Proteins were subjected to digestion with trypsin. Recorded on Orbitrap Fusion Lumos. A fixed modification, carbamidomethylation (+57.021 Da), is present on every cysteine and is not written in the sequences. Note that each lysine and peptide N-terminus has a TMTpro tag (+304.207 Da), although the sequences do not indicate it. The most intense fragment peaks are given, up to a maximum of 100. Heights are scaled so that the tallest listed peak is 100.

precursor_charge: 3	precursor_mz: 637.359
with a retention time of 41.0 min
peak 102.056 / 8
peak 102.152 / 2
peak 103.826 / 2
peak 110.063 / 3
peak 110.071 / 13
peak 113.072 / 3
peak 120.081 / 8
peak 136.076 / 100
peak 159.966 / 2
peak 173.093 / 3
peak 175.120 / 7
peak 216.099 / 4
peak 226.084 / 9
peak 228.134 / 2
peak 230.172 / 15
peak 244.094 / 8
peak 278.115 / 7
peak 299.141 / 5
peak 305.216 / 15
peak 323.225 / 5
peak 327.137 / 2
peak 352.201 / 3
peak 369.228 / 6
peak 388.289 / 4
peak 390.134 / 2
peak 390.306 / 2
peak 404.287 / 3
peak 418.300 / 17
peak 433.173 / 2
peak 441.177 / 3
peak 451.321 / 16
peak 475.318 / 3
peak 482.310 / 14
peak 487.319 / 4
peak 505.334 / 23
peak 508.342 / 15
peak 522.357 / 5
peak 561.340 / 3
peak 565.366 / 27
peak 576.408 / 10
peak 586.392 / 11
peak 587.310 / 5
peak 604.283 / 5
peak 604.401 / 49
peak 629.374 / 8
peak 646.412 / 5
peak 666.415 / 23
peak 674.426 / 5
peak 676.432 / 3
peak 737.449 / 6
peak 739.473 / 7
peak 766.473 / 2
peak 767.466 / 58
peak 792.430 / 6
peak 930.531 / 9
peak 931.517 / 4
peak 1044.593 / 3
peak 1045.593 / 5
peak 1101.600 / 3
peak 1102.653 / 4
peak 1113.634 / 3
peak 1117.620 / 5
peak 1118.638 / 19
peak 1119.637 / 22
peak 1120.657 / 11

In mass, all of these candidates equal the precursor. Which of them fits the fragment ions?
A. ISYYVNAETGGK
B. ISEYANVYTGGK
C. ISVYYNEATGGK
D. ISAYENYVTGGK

C
Ion types: b and y; matched: 7 for A, 7 for B, 11 for C and 6 for D.

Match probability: 0.99
Assigned peaks: 136.076 -> Imm-Y, 767.466 -> b4, 604.401 -> b3, 565.366 -> y3, 505.334 -> b2, 666.415 -> y4, 418.300 -> b1, 451.321 -> y1, 508.342 -> y2, 305.216 -> tag ion, 586.392 -> b3-H2O, 576.408 -> a3, 930.531 -> b5, 226.084 -> internal NE-H2O, 244.094 -> internal NE, 102.056 -> Imm-E, 278.115 -> internal YN, 739.473 -> a4, 737.449 -> y5, 369.228 -> y5++, 299.141 -> internal YY-CO, 487.319 -> b2-H2O, 216.099 -> internal TGG, 173.093 -> internal AT, 441.177 -> internal YYN, 390.306 -> a1, 327.137 -> internal YY